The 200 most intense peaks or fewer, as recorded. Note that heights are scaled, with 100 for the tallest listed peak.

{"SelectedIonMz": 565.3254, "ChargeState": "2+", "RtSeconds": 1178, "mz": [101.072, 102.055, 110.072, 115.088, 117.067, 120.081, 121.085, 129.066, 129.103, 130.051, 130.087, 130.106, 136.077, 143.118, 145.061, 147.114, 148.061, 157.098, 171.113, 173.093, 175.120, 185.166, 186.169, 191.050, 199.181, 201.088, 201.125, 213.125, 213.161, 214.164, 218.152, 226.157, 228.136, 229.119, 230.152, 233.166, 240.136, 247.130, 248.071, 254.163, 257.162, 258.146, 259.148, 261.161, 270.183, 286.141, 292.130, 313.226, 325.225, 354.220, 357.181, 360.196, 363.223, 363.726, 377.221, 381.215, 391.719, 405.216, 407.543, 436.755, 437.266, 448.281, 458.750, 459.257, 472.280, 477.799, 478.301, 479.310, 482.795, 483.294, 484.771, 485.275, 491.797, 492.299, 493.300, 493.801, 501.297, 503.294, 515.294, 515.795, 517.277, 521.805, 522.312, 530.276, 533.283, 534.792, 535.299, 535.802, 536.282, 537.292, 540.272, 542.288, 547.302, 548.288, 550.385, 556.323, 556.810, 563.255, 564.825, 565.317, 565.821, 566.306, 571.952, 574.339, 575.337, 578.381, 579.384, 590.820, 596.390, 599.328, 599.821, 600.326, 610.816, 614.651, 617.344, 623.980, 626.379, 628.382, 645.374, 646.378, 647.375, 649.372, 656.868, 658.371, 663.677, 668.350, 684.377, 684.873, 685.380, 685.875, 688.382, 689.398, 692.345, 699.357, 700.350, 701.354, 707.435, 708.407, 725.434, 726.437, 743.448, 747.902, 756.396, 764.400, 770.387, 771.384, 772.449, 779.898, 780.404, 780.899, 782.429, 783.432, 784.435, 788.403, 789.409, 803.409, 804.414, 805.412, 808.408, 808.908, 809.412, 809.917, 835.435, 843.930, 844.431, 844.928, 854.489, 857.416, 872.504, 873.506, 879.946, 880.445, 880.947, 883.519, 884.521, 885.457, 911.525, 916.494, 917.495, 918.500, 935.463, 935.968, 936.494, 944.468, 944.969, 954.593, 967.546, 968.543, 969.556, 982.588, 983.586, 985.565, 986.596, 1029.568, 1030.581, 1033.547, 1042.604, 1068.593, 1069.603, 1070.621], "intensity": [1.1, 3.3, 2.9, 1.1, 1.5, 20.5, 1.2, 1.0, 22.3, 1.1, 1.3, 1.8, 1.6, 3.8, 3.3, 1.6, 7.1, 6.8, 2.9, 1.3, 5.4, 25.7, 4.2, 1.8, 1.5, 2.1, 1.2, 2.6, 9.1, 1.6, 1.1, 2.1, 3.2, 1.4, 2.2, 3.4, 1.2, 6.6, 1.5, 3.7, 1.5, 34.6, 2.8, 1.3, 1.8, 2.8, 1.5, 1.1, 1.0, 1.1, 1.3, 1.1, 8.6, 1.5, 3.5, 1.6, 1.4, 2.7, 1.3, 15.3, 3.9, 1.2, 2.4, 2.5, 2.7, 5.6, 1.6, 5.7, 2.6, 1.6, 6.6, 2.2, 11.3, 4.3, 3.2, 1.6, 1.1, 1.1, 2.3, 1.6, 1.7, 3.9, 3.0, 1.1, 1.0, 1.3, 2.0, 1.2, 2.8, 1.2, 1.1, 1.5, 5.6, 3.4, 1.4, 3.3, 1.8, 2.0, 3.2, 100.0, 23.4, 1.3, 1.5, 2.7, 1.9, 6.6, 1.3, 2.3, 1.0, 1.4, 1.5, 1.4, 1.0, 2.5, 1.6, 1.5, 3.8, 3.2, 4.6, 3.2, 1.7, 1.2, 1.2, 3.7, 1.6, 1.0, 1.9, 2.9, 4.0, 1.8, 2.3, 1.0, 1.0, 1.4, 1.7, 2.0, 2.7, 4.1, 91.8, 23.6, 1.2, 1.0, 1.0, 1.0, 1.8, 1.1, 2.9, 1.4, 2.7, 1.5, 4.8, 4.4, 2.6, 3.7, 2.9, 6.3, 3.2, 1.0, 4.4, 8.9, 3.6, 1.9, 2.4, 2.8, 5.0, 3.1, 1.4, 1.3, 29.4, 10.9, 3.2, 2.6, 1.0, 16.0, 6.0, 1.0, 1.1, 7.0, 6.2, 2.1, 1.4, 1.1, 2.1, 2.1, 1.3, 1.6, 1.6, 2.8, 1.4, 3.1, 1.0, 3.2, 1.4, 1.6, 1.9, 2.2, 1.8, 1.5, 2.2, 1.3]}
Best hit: SGLFPRPKVE
Estimated probability: 0.99
PTMs: none | Theoretical neutral mass: 1128.6291 Da | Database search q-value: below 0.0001 | Protein match: Methylenetetrahydrofolate reductase (SAMN02745219_00964, A0A1M6DLP4) | Residues whose order the peaks leave open: P7-K8
Fragment ions: 102.055 [Imm-E]; 117.067 [a2]; 120.081 [Imm-F]; 121.085 [Imm-F+i]; 130.051 [y1-H2O]; 143.118 [int(GL-CO)]; 145.061 [b2]; 148.061 [y1]; 171.113 [int(GL)]; 226.157 [int(PK)]; 229.119 [y2-H2O]; 230.152 [a3]; 233.166 [int(LF-CO)]; 240.136 [b3-H2O]; 247.130 [y2]; 254.163 [int(PR)]; 258.146 [b3]; 259.148 [b3+i]; 261.161 [int(LF)]; 325.225 [int(PKV)]; 363.223 [y6^2]; 363.726 [y6^2+i]; 377.221 [a4]; 405.216 [b4]; 436.755 [y7^2]; 472.280 [y4]; 479.310 [int(PRPK)]; 482.795 [b9-H2O^2]; 483.294 [b9-H2O^2+i]; 491.797 [b9^2]; 492.299 [b9^2+i]; 521.805 [y9^2]; 522.312 [y9^2+i]; 556.323 [precursor-H2O^2]; 556.810 [precursor-NH3^2]; 578.381 [int(PRPKV)]; 579.384 [int(PRPKV)+i]; 628.382 [y5]; 658.371 [b6]; 708.407 [y6-NH3]; 725.434 [y6]; 726.437 [y6+i]; 854.489 [y7-H2O]; 872.504 [y7]; 873.506 [y7+i]; 883.519 [b8]; 884.521 [b8+i]; 954.593 [a9]; 982.588 [b9]; 983.586 [b9+i]; 1042.604 [y9]

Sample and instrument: Species sampled: Desulfofundulus sp. TPOSR. Recorded for this sample: strain: TPOSR (DSM 110707); genome: GCF_011393055.1; material: cells; treatment: lactate (20 mM) as electron donor; time: mid-exponential phase. Proteins were cut into peptides with trypsin. The measurements used Orbitrap Exploris 480 as the mass spectrometer and HCD for fragmentation.